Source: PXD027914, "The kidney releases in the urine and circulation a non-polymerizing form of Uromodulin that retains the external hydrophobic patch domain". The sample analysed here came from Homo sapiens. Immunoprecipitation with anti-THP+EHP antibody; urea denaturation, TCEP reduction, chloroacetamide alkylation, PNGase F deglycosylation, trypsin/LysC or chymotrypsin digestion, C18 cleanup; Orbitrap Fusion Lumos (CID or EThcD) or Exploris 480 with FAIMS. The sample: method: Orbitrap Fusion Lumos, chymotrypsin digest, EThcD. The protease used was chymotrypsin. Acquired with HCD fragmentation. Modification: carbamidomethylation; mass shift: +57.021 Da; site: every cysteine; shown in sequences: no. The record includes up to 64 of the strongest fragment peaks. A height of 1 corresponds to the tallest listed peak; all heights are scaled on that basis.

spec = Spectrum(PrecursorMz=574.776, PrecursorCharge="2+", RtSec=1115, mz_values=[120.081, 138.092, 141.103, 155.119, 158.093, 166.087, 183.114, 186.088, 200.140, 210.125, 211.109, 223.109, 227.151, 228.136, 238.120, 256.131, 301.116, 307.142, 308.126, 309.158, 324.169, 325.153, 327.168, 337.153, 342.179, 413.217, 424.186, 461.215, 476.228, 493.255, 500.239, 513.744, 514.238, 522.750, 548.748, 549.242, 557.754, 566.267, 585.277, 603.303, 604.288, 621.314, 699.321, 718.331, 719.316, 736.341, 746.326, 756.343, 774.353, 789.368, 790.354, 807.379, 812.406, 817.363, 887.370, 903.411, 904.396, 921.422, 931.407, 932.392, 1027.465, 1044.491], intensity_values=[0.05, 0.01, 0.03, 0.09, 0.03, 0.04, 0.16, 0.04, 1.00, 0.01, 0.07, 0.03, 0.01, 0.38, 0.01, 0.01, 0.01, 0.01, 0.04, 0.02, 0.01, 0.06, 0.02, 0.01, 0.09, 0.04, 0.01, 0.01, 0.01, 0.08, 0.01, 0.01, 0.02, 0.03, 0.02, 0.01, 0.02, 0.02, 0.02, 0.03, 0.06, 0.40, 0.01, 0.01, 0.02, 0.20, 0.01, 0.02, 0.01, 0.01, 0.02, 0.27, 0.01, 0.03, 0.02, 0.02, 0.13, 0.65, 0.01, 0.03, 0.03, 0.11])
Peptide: NLNADQRNGF
How sure: 0.99
Mods: none
Cleavages seen: 8 of 9
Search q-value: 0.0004
Taxon: Staphylococcus aureus
Measured neutral mass: 1147.537 Da
Termini: one end was not made by the enzyme
Peak annotations: 200.140 (a2); 921.422 (y8); 621.314 (y5); 228.136 (b2); 807.379 (y7); 736.341 (y6); 904.396 (y8-NH3); 342.179 (b3); 493.255 (y4); 211.109 (b2-NH3); 604.288 (y5-NH3); 325.153 (b3-NH3); 120.081 (imm F); 166.087 (y1); 186.088 (internal NA); 413.217 (b4); 223.109 (y2); 158.093 (internal NA-CO); 514.238 (internal DQRN); 790.354 (y7-NH3); 719.316 (y6-NH3); 903.411 (y8-H2O); 566.267 (parent-NH3++); 812.406 (b7); 476.228 (y4-NH3); 210.125 (b2-H2O); 324.169 (b3-H2O); 789.368 (y7-H2O); 718.331 (y6-H2O); 337.153 (y3); 301.116 (internal NAD); 461.215 (y8++)